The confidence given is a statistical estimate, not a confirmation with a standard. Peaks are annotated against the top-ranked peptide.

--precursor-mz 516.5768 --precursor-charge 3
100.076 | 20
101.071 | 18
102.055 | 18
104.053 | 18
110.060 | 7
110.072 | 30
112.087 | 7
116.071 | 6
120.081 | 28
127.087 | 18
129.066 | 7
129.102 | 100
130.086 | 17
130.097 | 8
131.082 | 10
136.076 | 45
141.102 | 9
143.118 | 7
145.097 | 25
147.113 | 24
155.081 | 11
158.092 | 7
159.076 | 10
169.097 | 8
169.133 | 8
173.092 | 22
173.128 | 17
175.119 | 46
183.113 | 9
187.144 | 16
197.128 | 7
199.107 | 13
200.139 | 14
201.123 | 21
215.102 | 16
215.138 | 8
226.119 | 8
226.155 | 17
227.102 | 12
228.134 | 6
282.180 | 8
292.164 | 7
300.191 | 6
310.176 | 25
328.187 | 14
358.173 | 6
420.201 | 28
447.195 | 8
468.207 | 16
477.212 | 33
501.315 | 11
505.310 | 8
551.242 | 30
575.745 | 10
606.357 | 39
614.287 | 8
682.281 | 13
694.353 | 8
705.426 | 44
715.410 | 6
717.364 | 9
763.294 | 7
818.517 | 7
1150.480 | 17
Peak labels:
y1 +R	175.119
y4 +GGM	420.201
y5 +M	551.242
y6 +M	682.281
y10	1150.480
y10²⁺	575.745
b2 +AT	173.092
y1-NH3	158.092
b2-H2O	155.081
a2	145.097
internal PKPENQ	694.353
imm(Q)	101.071
imm(E)	102.055
imm(M)	104.053
imm(R-NH3)	112.087
Potential peptides:
1) ATPKPENQMMGGMR [90%]
Precursor mass error: +2.0 ppm; Bonds covered: 6 of 13; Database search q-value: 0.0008; From protein: RNA-binding protein squid (sqd, Q08473); Organism: Drosophila melanogaster

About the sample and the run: The biological source of the sample is Drosophila melanogaster. The proteins had been digested by trypsin. These are HCD spectra acquired on Q Exactive.